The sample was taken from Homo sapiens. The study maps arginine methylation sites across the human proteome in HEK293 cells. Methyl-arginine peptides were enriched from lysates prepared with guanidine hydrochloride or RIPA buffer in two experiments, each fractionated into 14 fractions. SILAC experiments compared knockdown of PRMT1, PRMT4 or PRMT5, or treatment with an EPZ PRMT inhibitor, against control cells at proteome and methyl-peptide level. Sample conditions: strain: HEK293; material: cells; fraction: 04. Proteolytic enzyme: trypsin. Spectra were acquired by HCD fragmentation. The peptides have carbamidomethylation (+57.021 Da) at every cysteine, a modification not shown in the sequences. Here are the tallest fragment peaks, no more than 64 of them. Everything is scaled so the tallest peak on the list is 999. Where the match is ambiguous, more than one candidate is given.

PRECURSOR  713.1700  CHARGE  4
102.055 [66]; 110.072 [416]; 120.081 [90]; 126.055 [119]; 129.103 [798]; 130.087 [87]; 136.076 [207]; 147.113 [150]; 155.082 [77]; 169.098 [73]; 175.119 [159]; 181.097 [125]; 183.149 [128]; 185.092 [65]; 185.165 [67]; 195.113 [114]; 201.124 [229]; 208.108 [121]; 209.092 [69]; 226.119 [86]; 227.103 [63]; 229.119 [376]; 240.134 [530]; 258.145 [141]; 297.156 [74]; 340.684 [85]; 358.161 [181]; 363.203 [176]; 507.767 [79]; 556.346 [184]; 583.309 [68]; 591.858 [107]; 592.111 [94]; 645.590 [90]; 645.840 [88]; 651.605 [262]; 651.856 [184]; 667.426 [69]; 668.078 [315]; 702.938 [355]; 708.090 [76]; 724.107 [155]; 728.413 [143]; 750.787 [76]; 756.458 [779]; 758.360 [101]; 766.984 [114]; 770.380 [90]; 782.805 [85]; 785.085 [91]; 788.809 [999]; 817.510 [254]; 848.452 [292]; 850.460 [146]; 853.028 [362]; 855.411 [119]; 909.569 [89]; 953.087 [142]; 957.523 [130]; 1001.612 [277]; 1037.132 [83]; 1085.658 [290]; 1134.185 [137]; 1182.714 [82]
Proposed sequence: VEEKPPPAPSIATKPVRTGPIKPQAIK (confident)
Formula: C130H221N35O36
Share of listed intensity explained: 70%
Bonds covered: 15 of 26
Source protein: Protein PRRC2C (PRRC2C, Q9Y520)
Species: Homo sapiens
Observed mass: 2848.651 Da
Fragment annotation: 147.113 y1; 556.346 y5; 702.938 y13²⁺; 766.984 y14²⁺; 817.510 y15²⁺; 853.028 y16²⁺; 909.569 y17²⁺; 953.087 y18²⁺; 1001.612 y19²⁺; 668.078 y19³⁺; 1037.132 y20²⁺; 1085.658 y21²⁺; 724.107 y21³⁺; 1134.185 y22²⁺; 756.458 y22³⁺; 1182.714 y23²⁺; 788.809 y23³⁺; 229.119 b2; 358.161 b3; 583.309 b5; 340.684 b6²⁺; 848.452 b8; 129.103 y1-H2O; 130.087 y1-NH3; 507.767 b10-H2O²⁺; 201.124 a2; 155.082 int(GP); 169.098 int(PA); 185.092 int(PS); 195.113 int(PP); 226.119 int(PQ); 240.134 int(EK-H2O); 258.145 int(EK); 297.156 int(PQA); 363.203 int(PPPA); 102.055 E immonium